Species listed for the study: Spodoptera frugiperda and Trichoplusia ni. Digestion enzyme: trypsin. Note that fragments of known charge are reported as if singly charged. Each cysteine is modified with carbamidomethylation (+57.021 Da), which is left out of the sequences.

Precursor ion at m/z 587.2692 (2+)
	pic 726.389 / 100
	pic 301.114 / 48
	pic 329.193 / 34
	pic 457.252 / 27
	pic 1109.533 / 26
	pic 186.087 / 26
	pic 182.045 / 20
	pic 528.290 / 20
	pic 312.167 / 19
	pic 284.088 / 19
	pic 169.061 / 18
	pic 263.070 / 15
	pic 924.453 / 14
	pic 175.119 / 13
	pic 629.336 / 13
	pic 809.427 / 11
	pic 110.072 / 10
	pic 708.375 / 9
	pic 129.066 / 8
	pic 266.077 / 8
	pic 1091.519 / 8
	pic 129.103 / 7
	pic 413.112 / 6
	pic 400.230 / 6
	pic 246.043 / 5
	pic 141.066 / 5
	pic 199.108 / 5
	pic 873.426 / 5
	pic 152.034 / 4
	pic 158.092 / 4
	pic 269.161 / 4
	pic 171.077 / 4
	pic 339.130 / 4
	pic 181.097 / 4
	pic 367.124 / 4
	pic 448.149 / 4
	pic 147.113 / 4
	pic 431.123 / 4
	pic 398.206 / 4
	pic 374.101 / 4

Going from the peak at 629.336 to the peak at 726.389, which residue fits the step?
Measured gap 97.053 versus residue mass 97.053: a match to proline (P).

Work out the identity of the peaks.
y1 +R at 175.119, y3 +PG at 329.193, y4 +A at 400.230, y5 +G at 457.252, y6 +A at 528.290, y7 +T at 629.336, y8 +P at 726.389, y9 +M(+15.99) at 873.426, b2 +GQ at 186.087, b3 +D at 301.114, b4 +M(+15.99) at 448.149, y3-NH3 at 312.167, y8-H2O at 708.375, y9-CH4SO at 809.427, y10-CH4SO at 924.453, b2-NH3 at 169.061, b3-NH3 at 284.088, b4-NH3 at 431.123, a2 at 158.092, int AG at 129.066, int PT-H2O at 181.097, int PT at 199.108, int DM(+15.99) at 263.070, int PTAGA at 398.206

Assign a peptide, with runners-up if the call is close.
GQDM(+15.99)PTAGAPGR (0.99)

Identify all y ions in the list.
y1, y3, y4, y5, y6, y7, y8 and y9.

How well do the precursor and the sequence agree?
The computed m/z is 587.2695; the error is therefore -0.5 ppm.

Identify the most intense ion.
m/z 726.389 corresponds to y8, i.e. the last 8 residues (PTAGAPGR), charge 1+.